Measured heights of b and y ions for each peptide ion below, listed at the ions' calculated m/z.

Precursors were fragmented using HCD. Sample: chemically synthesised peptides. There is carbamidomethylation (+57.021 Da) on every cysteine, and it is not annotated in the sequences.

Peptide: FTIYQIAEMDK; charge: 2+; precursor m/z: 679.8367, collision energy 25
147.113 4 "y1"
249.123 43 "b2"
262.140 8 "y2"
362.207 8 "b3"
393.180 11 "y3"
417.705 1 "y7++"
499.237 5 "y8++"
522.223 17 "y4"
525.271 5 "b4"
555.779 11 "y9++"
593.260 30 "y5"
606.302 3 "y10++"
653.329 6 "b5"
706.344 34 "y6"
766.413 4 "b6"
834.403 44 "y7"
837.451 2 "b7"
966.493 1 "b8"
997.466 100 "y8"
1097.534 1 "b9"
1110.550 54 "y9"
1211.598 10 "y10"

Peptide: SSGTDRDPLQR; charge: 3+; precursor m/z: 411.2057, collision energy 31
175.071 13 "b2"
175.119 10 "y1"
257.161 3 "y4++"
303.178 6 "y2"
392.725 9 "y6++"
416.262 2 "y3"
450.238 6 "y7++"
500.762 15 "y8++"
513.314 45 "y4"
529.273 100 "y9++"
572.789 52 "y10++"
628.341 3 "y5"

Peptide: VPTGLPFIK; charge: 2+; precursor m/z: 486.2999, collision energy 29
147.113 4 "y1"
197.128 7 "b2"
260.197 2 "y2"
298.176 1 "b3"
355.198 1 "b4"
388.239 1 "y7++"
407.265 1 "y3"
436.766 100 "y8++"
468.282 1 "b5"
504.318 12 "y4"
565.334 1 "b6"
617.402 1 "y5"
674.424 15 "y6"
712.403 1 "b7"
775.471 30 "y7"
825.487 1 "b8"
872.524 11 "y8"

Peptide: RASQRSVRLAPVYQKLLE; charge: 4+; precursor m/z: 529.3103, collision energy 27
148.060 35 "y1"
261.145 31 "y2"
300.172 3 "b5++"
343.688 2 "b6++"
374.229 2 "y3"
375.892 7 "b10+++"
441.265 3 "b12+++"
495.287 2 "y8++"
495.620 12 "b13+++"
502.324 3 "y4"
538.306 37 "b14+++"
581.004 100 "b15+++"
599.337 3 "b5"
618.699 75 "b16+++"
656.394 16 "b17+++"
661.394 3 "b12++"
806.955 3 "b14++"

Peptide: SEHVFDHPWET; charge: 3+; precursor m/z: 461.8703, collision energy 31
120.066 100 "y1"
217.082 10 "b2"
354.141 89 "b3"
426.685 31 "b7++"
453.209 41 "b4"
466.201 2 "y7++"
475.212 12 "b8++"
515.735 3 "y8++"
568.251 9 "b9++"
600.278 10 "b5"
632.773 4 "b10++"
715.305 48 "b6"
784.326 5 "y6"
852.363 47 "b7"

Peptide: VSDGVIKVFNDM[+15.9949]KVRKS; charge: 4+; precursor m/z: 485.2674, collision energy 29
106.050 1 "y1"
187.108 5 "b2"
234.145 1 "y2"
302.135 1 "b3"
309.208 1 "y5++"
359.156 4 "b4"
382.726 11 "y6++"
390.246 1 "y3"
413.889 1 "y10+++"
440.239 1 "y7++"
456.587 1 "y11+++"
458.225 1 "b5"
489.314 3 "y4"
494.282 2 "y12+++"
497.261 1 "y8++"
527.304 1 "y13+++"
530.295 1 "b10++"
546.312 14 "y14+++"
570.795 4 "y9++"
571.309 2 "b6"
584.654 26 "y15+++"
587.809 1 "b11++"
613.665 100 "y16+++"
617.409 1 "y5"
620.329 7 "y10++"
684.377 8 "y11++"
699.404 1 "b7"
740.919 9 "y12++"
764.445 1 "y6"
790.453 1 "y13++"
818.964 3 "y14++"
876.477 1 "y15++"
879.472 1 "y7"
993.515 1 "y8"
1140.583 1 "y9"

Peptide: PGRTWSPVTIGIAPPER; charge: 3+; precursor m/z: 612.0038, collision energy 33
155.081 9 "b2"
175.119 26 "y1"
249.637 13 "y4++"
391.701 35 "b7++"
401.214 8 "y3"
441.235 14 "b8++"
491.759 19 "b9++"
498.267 86 "y4"
569.304 59 "y5"
576.812 20 "b11++"
682.388 25 "y6"
685.342 22 "b6"
739.410 100 "y7"
852.494 21 "y8"
881.463 21 "b8"
953.541 15 "y9"
982.510 16 "b9"
1152.616 18 "b11"

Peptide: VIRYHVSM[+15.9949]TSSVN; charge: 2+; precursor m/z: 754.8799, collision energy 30
133.061 29 "y1"
232.129 13 "y2"
369.261 26 "b3"
428.245 17 "b7++"
501.763 51 "b8++"
532.324 15 "b4"
552.287 58 "b9++"
595.803 52 "b10++"
639.319 71 "b11++"
669.383 57 "b5"
688.853 29 "b12++"
768.452 100 "b6"
855.484 19 "b7"
977.436 10 "y9"
1002.519 20 "b8"
1190.599 12 "b10"

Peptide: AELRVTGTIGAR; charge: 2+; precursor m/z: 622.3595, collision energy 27
175.119 11 "y1"
303.178 1 "y3"
470.272 4 "b4"
522.320 100 "y10++"
574.331 3 "y6"
675.378 6 "y7"
774.447 7 "y8"
828.457 3 "b8"
941.541 3 "b9"
998.563 3 "b10"
1069.600 5 "b11"

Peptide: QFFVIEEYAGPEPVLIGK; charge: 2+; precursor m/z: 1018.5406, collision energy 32
204.134 39 "y2"
276.134 48 "b2"
317.218 26 "y3"
423.203 100 "b3"
430.302 23 "y4"
522.271 36 "b4"
626.424 80 "y6"
852.519 32 "y8"
909.540 71 "y9"
980.578 42 "y10"
1143.641 41 "y11"
1272.683 20 "y12"
1401.726 35 "y13"
1514.810 38 "y14"